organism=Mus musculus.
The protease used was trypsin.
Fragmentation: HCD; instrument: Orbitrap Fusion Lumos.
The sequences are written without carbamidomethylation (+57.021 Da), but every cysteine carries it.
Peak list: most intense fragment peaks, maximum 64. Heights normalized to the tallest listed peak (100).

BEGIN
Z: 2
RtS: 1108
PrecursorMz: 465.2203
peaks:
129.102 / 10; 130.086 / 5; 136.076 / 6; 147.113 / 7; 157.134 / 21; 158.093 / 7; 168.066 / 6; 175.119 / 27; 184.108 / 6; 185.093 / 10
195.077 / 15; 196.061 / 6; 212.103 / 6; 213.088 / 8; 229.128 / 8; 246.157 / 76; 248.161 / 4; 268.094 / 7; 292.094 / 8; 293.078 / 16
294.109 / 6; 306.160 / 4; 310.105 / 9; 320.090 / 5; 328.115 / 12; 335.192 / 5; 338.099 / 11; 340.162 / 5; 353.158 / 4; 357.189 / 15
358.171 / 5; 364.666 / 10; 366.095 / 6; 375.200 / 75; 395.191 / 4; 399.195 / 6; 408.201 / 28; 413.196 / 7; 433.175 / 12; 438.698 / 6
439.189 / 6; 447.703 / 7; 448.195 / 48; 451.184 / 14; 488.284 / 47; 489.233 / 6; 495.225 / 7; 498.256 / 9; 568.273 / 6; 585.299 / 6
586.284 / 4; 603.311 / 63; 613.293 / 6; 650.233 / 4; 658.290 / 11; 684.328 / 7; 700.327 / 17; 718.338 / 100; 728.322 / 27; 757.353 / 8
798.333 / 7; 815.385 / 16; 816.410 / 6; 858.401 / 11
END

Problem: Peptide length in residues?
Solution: 8 residues in total.

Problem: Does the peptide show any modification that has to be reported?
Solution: Modifications to report: none.

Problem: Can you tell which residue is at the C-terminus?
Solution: That is arginine (R).

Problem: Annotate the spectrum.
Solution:
- y1-NH3, 158.093
- y1, 175.119
- a2, 184.108
- internal-PD-CO, 185.093
- b2-NH3, 195.077
- b2, 212.103
- internal-PD, 213.088
- y2-NH3, 229.128
- y2, 246.157
- b3-NH3, 310.105
- internal-PDD, 328.115
- y3-H2O, 357.189
- y3-NH3, 358.171
- y3, 375.200
- y7-H2O^2, 399.195
- y7^2, 408.201
- y4, 488.284
- y5-H2O, 585.299
- y5-NH3, 586.284
- y5, 603.311
- y6-H2O, 700.327
- y6, 718.338
- y7, 815.385

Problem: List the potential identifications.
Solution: NPDDLEAR (0.99)

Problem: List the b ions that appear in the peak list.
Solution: b2.

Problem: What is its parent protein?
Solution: Hydroxyacid-oxoacid transhydrogenase, mitochondrial (Adhfe1, Q8R0N6), residues 298 to 305.

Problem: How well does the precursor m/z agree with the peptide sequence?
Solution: Compared with the calculated m/z (465.2198), the error amounts to +1.1 ppm.

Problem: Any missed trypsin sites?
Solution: None.